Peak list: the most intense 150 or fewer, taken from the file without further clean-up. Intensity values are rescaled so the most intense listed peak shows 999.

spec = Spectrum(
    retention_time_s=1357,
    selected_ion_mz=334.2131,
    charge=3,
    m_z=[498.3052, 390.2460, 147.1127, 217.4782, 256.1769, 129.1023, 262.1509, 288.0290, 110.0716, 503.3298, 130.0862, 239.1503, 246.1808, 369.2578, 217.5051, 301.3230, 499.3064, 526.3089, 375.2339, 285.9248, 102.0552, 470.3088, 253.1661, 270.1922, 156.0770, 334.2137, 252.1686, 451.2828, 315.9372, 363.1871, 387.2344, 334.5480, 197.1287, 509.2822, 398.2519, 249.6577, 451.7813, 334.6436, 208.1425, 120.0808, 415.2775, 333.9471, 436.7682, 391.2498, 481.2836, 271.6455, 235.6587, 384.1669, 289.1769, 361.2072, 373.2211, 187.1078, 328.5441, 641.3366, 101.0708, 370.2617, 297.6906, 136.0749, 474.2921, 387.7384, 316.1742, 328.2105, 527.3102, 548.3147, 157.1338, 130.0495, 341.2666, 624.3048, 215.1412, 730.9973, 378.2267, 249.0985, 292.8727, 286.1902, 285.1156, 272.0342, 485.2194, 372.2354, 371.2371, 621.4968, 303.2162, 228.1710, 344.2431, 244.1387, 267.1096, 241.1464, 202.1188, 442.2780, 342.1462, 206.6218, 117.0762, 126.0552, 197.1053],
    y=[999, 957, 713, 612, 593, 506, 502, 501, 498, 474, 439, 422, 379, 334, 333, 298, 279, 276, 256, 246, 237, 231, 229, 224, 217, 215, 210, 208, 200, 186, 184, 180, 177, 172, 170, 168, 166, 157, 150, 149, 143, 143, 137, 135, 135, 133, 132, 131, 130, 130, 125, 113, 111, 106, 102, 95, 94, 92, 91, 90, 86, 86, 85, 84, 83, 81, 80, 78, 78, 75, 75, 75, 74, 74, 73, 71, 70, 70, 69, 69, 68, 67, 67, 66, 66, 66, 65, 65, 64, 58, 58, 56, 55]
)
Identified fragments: 147.1127 -> y1 +K, 303.2162 -> y2 +R, 390.2460 -> y3 +S, 503.3298 -> y4 +I, 252.1686 -> y4^2, 451.2828 -> y7^2 +RIE, 256.1769 -> b2 +VR, 369.2578 -> b3 +I, 498.3052 -> b4 +E, 249.6577 -> b4^2, 129.1023 -> y1-18, 130.0862 -> y1-17, 286.1902 -> y2-17, 372.2354 -> y3-18, 373.2211 -> y3-17, 442.2780 -> y7-18^2, 239.1503 -> b2-17, 120.0808 -> b2-17^2, 341.2666 -> a3, 470.3088 -> a4, 328.2105 -> precursor-18^3, 334.2137 -> precursor^3, 102.0552 -> imm E, 334.5480 -> precursor^3 M+1, 370.2617 -> b3 M+1, 391.2498 -> y3 M+1, 451.7813 -> y7^2 M+1, 499.3064 -> b4 M+1
Candidates, best first:
#1 VRIEISRK (confidence 99%)
Modifications: none | Calculated mass: 999.6189 Da | Precursor mass error: -1.4 ppm | Backbone bonds with an ion: 7 of 7 | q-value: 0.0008 | Order not fixed by the main ion series: none

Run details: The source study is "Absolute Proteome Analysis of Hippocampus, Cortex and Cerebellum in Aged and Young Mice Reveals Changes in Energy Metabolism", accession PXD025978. Sample: Mus musculus. Recorded for this sample: strain: C57BL/10J; extract: SDS lysate, MED FASP LysC and trypsin digest. The digest was prepared with trypsin. For these measurements the instrument was Q Exactive HF and fragmentation was done by HCD.